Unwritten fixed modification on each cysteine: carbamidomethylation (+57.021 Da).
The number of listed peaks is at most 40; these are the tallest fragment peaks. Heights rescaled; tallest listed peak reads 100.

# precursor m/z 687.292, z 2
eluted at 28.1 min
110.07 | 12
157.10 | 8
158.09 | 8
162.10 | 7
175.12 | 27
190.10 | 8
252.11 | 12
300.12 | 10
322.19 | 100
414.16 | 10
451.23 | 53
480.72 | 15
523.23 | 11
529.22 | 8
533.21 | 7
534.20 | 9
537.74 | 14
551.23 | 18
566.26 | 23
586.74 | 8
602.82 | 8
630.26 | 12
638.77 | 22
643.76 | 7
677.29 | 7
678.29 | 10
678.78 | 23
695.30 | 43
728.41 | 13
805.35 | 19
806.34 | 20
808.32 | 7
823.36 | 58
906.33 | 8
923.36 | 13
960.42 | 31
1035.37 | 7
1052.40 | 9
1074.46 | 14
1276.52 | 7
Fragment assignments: immonium H = 110.07 | a2 = 157.10 | y1-17 = 158.09 | y1 = 175.12 | NH internal = 252.11 | b3 = 300.12 | y2 = 322.19 | b4 = 414.16 | y3 = 451.23 | y7^2 = 480.72 | a5 = 523.23 | y8-17^2 = 529.22 | b5-18 = 533.21 | b5-17 = 534.20 | y8^2 = 537.74 | b5 = 551.23 | y4 = 566.26 | y9-17^2 = 586.74 | y10-17^2 = 630.26 | y10^2 = 638.77 | y5-18 = 677.29 | prec-18^2 = 678.29 | prec-17^2 = 678.78 | y5 = 695.30 | y6-18 = 805.35 | y6-17 = 806.34 | b7 = 808.32 | y6 = 823.36 | b8-17 = 906.33 | b8 = 923.36 | y7 = 960.42 | b9-17 = 1035.37 | b9 = 1052.40 | y8 = 1074.46 | y10 = 1276.52
Leading candidate: PSDNHQEDEFR
Match confidence: 99%
Other candidates: nothing close
PTMs: none
Elemental formula: C56H80N18O23
Species: Homo sapiens
Residues the ladder does not order: S2-D3

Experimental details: Organism(s): Homo sapiens. Fragmented using HCD.